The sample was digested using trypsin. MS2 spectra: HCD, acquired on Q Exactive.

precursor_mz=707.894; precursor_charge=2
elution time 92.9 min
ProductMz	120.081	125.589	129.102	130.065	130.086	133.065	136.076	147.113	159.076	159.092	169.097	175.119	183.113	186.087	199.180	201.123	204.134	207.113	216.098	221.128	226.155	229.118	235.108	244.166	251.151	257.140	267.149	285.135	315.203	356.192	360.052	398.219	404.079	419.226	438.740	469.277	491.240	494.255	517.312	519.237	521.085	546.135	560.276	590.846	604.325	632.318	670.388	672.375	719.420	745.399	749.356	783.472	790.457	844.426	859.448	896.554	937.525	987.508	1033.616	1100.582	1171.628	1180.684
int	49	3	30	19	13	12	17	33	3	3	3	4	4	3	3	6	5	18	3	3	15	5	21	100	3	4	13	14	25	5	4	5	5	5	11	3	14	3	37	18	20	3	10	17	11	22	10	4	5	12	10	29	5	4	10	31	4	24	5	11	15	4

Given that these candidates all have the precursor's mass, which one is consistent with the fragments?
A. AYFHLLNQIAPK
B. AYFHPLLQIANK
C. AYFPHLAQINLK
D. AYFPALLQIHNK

A
Ion matches (b and y): 20 for A, 9 for B, 7 for C and 8 for D.

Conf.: secure
Annotated peaks: 244.166 (y2), 120.081 (imm. F), 517.312 (y9 2+), 147.113 (y1), 896.554 (y8), 129.102 (y1-H2O), 783.472 (y7), 315.203 (y3), 987.508 (b8), 632.318 (b5), 235.108 (b2), 519.237 (b4), 207.113 (a2), 136.076 (imm. Y), 590.846 (y10 2+), 1171.628 (b10), 226.155 (y2-H2O), 285.135 (int FH), 491.240 (a4), 130.086 (y1-NH3), 745.399 (b6), 604.325 (a5), 1100.582 (b9), 670.388 (y6), 859.448 (b7), 398.219 (int FHL), 1033.616 (y9), 356.192 (int LNQ), 672.375 (y11 2+), 257.140 (int FH-CO), 1180.684 (y10), 251.151 (int HL), 494.255 (b8 2+), 469.277 (int LLNQ), 169.097 (int AP)